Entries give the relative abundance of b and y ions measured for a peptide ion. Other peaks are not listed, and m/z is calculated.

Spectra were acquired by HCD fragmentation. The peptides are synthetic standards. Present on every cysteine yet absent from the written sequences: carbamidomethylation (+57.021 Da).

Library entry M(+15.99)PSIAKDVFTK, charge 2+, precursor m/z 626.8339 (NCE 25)
- pk 147.113 40 y1
- pk 245.095 57 b2
- pk 248.160 50 y2
- pk 332.127 17 b3
- pk 395.229 24 y3
- pk 404.732 2 y7 2+
- pk 429.723 2 b8 2+
- pk 445.212 19 b4
- pk 494.297 62 y4
- pk 503.257 5 b9 2+
- pk 504.790 100 y9 2+
- pk 516.249 19 b5
- pk 553.316 48 y10 2+
- pk 553.781 17 b10 2+
- pk 609.324 45 y5
- pk 644.344 10 b6
- pk 737.419 29 y6
- pk 759.371 38 b7
- pk 808.456 90 y7
- pk 858.439 12 b8
- pk 921.540 38 y8
- pk 1005.507 21 b9
- pk 1008.572 43 y9
- pk 1105.625 21 y10
- pk 1106.555 10 b10

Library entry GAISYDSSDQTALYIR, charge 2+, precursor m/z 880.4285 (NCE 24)
- pk 175.119 16 y1
- pk 242.150 27 b3
- pk 288.203 25 y2
- pk 329.182 32 b4
- pk 451.266 54 y3
- pk 492.245 7 b5
- pk 564.350 24 y4
- pk 607.272 9 b6
- pk 634.810 5 y11 2+
- pk 635.388 20 y5
- pk 694.304 5 b7
- pk 716.341 17 y12 2+
- pk 736.435 21 y6
- pk 759.857 32 y13 2+
- pk 781.336 3 b8
- pk 816.399 22 y14 2+
- pk 851.918 2 y15 2+
- pk 864.494 20 y7
- pk 896.363 4 b9
- pk 979.521 36 y8
- pk 1024.422 3 b10
- pk 1066.553 46 y9
- pk 1125.469 2 b11
- pk 1153.585 70 y10
- pk 1196.507 4 b12
- pk 1268.612 100 y11
- pk 1309.591 7 b13
- pk 1431.675 47 y12
- pk 1472.654 5 b14
- pk 1518.707 57 y13
- pk 1585.738 2 b15

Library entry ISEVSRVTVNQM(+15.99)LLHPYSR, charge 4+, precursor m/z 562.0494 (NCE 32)
- pk 175.119 5 y1
- pk 201.123 17 b2
- pk 261.637 2 y4 2+
- pk 262.151 2 y2
- pk 330.166 18 b3
- pk 336.687 1 b6 2+
- pk 386.709 3 y6 2+
- pk 425.214 3 y3
- pk 443.251 4 y7 2+
- pk 516.266 2 b5
- pk 516.768 6 y8 2+
- pk 522.267 82 y4
- pk 580.798 7 y9 2+
- pk 606.321 10 y15 3+
- pk 637.819 7 y10 2+
- pk 639.344 19 y16 3+
- pk 659.326 55 y5
- pk 662.016 4 b17 3+
- pk 672.367 5 b6
- pk 680.848 3 b12 2+
- pk 682.358 41 y17 3+
- pk 687.353 2 y11 2+
- pk 691.026 10 b18 3+
- pk 711.369 100 y18 3+
- pk 737.877 3 y12 2+
- pk 771.436 4 b7
- pk 772.410 24 y6
- pk 787.411 1 y13 2+
- pk 872.484 2 b8
- pk 885.494 18 y7
- pk 908.978 1 y15 2+
- pk 958.512 2 y16 2+
- pk 1032.530 3 y8
- pk 1160.588 3 y9
- pk 1274.631 2 y10
- pk 1360.689 2 b12
- pk 1473.773 4 b13
- pk 1474.747 2 y12

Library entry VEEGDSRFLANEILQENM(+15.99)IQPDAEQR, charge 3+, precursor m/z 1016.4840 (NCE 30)
- pk 175.119 4 y1
- pk 229.118 7 b2
- pk 303.178 13 y2
- pk 358.172 3 y6 2+
- pk 432.220 7 y3
- pk 503.257 23 y4
- pk 530.209 1 b5
- pk 609.791 4 b11 2+
- pk 618.284 5 y5
- pk 674.312 16 b12 2+
- pk 715.337 100 y6
- pk 730.854 5 b13 2+
- pk 737.833 1 y12 2+
- pk 773.342 3 b7
- pk 787.396 1 b14 2+
- pk 843.396 31 y7
- pk 915.947 2 b16 2+
- pk 920.411 2 b8
- pk 956.480 19 y8
- pk 972.969 2 b17 2+
- pk 1033.495 9 b9
- pk 1046.486 6 b18 2+
- pk 1103.515 5 y9
- pk 1104.532 11 b10
- pk 1217.558 8 y10
- pk 1218.575 9 b11
- pk 1345.646 1 y23 2+
- pk 1346.600 6 y11
- pk 1347.618 17 b12
- pk 1460.702 10 b13
- pk 1474.659 3 y12
- pk 1573.786 6 b14
- pk 1587.743 1 y13
- pk 1701.844 1 b15

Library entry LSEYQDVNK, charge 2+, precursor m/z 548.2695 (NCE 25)
- pk 147.113 13 y1
- pk 201.123 100 b2
- pk 261.156 35 y2
- pk 302.158 3 y5 2+
- pk 330.166 21 b3
- pk 360.224 17 y3
- pk 383.690 5 y6 2+
- pk 448.211 11 y7 2+
- pk 475.251 37 y4
- pk 491.727 21 y8 2+
- pk 493.229 7 b4
- pk 603.310 40 y5
- pk 621.288 4 b5
- pk 736.315 4 b6
- pk 766.373 73 y6
- pk 835.383 2 b7
- pk 895.416 87 y7
- pk 949.426 1 b8
- pk 982.448 89 y8

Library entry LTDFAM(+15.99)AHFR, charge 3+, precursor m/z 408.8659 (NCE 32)
- pk 175.119 33 y1
- pk 215.139 15 b2
- pk 230.127 12 y3 2+
- pk 265.645 6 y4 2+
- pk 322.187 49 y2
- pk 330.166 1 b3
- pk 339.163 19 y5 2+
- pk 374.682 38 y6 2+
- pk 448.216 24 y7 2+
- pk 459.246 55 y3
- pk 505.729 7 y8 2+
- pk 530.283 100 y4
- pk 556.253 5 y9 2+
- pk 677.319 41 y5
- pk 748.356 47 y6
- pk 895.424 14 y7
- pk 1010.451 2 y8

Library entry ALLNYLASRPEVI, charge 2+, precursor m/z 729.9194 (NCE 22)
- pk 132.102 3 y1
- pk 185.128 32 b2
- pk 231.170 11 y2
- pk 298.213 22 b3
- pk 412.255 21 b4
- pk 457.266 89 y4
- pk 501.790 5 b9 2+
- pk 524.295 2 y9 2+
- pk 575.319 47 b5
- pk 581.317 6 y10 2+
- pk 613.367 28 y5
- pk 614.838 14 b11 2+
- pk 637.859 28 y11 2+
- pk 664.372 57 b12 2+
- pk 688.403 27 b6
- pk 694.401 2 y12 2+
- pk 700.399 65 y6
- pk 759.440 14 b7
- pk 771.436 100 y7
- pk 846.472 6 b8
- pk 884.520 79 y8
- pk 1002.573 80 b9
- pk 1047.583 31 y9
- pk 1161.626 36 y10
- pk 1228.668 9 b11
- pk 1274.710 11 y11
- pk 1327.737 3 b12

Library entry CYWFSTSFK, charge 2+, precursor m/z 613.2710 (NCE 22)
- pk 147.113 3 y1
- pk 324.101 47 b2
- pk 381.213 3 y3
- pk 451.724 3 y7 2+
- pk 482.261 5 y4
- pk 510.181 21 b3
- pk 569.293 21 y5
- pk 657.249 5 b4
- pk 716.361 45 y6
- pk 902.441 100 y7
- pk 1065.504 8 y8

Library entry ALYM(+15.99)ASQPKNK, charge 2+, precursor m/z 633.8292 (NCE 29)
- pk 147.113 11 y1
- pk 185.128 26 b2
- pk 261.156 26 y2
- pk 348.192 28 b3
- pk 389.251 6 y3
- pk 460.237 16 y8 2+
- pk 486.303 87 y4
- pk 495.227 15 b4
- pk 541.769 100 y9 2+
- pk 566.264 9 b5
- pk 598.311 19 y10 2+
- pk 614.362 7 y5
- pk 653.296 7 b6
- pk 701.394 37 y6
- pk 772.431 58 y7
- pk 781.355 12 b7
- pk 919.467 46 y8
- pk 1082.530 34 y9
- pk 1120.546 6 b10